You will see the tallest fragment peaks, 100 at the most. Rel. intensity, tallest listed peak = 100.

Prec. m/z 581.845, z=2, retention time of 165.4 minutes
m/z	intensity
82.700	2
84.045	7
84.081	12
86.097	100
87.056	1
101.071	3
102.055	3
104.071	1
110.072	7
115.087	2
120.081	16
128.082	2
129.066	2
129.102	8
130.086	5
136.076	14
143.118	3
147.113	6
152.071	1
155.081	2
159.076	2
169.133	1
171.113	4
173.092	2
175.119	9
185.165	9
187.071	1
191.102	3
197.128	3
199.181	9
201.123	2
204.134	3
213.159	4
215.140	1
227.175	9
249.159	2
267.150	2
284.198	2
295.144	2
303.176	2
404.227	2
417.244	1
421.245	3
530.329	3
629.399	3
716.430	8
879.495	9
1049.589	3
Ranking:
#1 LGIYSVLLER, probability 0.99
PTMs: none; Formula: C54H91N13O15; Calculated monoisotopic mass: 1161.6758 Da; Share of listed intensity explained: 66%; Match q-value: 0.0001; Source protein: Mitochondrial 2-oxoglutarate/malate carrier protein (A0A674GXU9); Residues: 93-102; Organism: Taeniopygia guttata; Residues whose order the peaks leave open: L8-E9
Fragment annotation:
ion	m/z
y1	175.119
y3	417.244
y4	530.329
y5	629.399
y6	716.430
y7	879.495
y9	1049.589
b2	171.113
b3	284.198
a2	143.118
internal VL-CO	185.165
internal LL-CO	199.181
internal VL	213.159
internal LL	227.175
imm. E-H2O	84.045
imm. L/I	86.097
imm. E	102.055
imm. Y	136.076

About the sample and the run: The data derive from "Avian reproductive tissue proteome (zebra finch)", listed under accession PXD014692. Material from Taeniopygia guttata was analysed. Gonads dounced in RIPA buffer, 150 µg protein run on NuPAGE gel, 4 molecular-weight fractions per sample, in-gel trypsin digestion, StageTip desalting; EASY-nLC 1200 C18 215-min gradient, Q Exactive HF Top20 DDA, MaxQuant LFQ. Experimental condition: run type: fraction series; extract: RIPA buffer protein extract, SDS-PAGE in-gel tryptic digest. The proteins underwent trypsin digestion. Spectra were acquired by HCD fragmentation.